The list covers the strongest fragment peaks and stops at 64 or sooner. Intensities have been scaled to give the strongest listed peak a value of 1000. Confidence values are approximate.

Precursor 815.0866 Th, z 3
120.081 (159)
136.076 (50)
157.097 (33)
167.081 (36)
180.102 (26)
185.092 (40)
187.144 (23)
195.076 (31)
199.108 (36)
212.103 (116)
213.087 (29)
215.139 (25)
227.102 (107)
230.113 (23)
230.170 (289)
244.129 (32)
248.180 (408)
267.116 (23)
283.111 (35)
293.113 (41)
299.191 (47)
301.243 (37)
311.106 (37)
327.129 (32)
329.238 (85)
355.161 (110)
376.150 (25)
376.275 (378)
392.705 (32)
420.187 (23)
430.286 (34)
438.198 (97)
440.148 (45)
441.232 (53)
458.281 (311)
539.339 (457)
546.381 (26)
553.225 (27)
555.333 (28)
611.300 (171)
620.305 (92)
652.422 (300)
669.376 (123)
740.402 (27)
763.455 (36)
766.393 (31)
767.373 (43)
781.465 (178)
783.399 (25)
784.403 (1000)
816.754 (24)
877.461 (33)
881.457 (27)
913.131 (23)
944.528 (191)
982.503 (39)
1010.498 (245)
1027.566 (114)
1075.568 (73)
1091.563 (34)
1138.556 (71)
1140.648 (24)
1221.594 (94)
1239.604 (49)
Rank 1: (tmt)-VEPNDPEQTIM(ox)YELYK(tmt)
Est. probability: 99%
Elemental formula: C104[13C]8H173N21[15N]2O35S; Theoretical neutral mass: 2442.2394 Da; Error: -0.6 ppm; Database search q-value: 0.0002; Source protein: LD44914p (Dmel\CG1635, Q95TK5); Taxon: Drosophila melanogaster; Neutral mass: 2442.238 Da
Peak labels: Imm-Y (136.08), int(DP-CO) (185.09), int(TI-CO) (187.14), int(EP-CO) (199.11), int(PN) (212.10), int(DP) (213.09), int(TI) (215.14), int(EP) (227.10), int(QT) (230.11), tag ion (230.17), int(M(ox)Y-CO) (283.11), int(YE) (293.11), a1+ (301.24), int(M(ox)Y) (311.11), int(PND) (327.13), b1+ (329.24), int(PEQ) (355.16), y1+ (376.28), a2+ (430.29), int(M(ox)YE) (440.15), b2+ (458.28), y2+ (539.34), int(PNDPE) (553.23), b3+ (555.33), y3+ (652.42), b4+ (669.38), y4-H2O+ (763.46), b5-H2O+ (766.39), b5-NH3+ (767.37), y4+ (781.47), b5+ (784.40), b6+ (881.46), y5+ (944.53), a7+ (982.50), b7+ (1010.50), y6-CH4SO+ (1027.57), y6+ (1091.56), b8+ (1138.56), y7-CH4SO+ (1140.65), b9-H2O+ (1221.59), b9+ (1239.60)

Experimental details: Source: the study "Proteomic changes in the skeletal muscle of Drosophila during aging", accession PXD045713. The sample under study is from Drosophila melanogaster. The sample: run type: fraction series; strain: w1118; material: thorax (skeletal muscle), male; mixed conditions: age 1 week and 8 weeks; fraction: 9. Digestion enzyme: trypsin. Data were collected with HCD fragmentation on Orbitrap Fusion.